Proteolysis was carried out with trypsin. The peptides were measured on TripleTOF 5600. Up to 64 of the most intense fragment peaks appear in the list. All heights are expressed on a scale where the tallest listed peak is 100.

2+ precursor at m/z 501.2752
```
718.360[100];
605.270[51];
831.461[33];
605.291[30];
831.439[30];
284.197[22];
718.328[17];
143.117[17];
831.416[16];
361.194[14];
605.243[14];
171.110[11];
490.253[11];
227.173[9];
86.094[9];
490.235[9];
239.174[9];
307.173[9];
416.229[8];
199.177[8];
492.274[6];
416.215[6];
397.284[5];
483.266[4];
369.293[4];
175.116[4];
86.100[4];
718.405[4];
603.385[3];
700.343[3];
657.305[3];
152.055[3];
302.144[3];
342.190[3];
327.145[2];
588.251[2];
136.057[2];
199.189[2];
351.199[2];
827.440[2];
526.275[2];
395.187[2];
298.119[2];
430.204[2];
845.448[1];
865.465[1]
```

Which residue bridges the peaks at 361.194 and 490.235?
Subtraction gives 129.041, which matches the residue mass of glutamate (E) (129.043).

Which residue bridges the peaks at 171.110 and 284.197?
The gap equals 113.087 and corresponds to leucine or isoleucine (L/I), which has a residue mass of 113.084.

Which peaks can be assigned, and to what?
175.116 y1 +R | 361.194 y2 +W | 490.235 y3 +E | 605.270 y4 +D | 718.360 y5 +L | 831.439 y6 +L | 416.215 y6²⁺ | 171.110 b2 +GL | 284.197 b3 +L | 397.284 b4 +L | 827.440 b7 +DEW | 588.251 y4-NH3 | 700.343 y5-H2O | 143.117 a2 | 492.274 prec-H2O²⁺ | 86.094 imm L/I

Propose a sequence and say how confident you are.
GLLLDEWR
P(correct): 0.99

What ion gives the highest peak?
The ion observed at m/z 718.360 is y5. It represents the last 5 residues (LDEWR), charge 1+.

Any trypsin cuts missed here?
None present.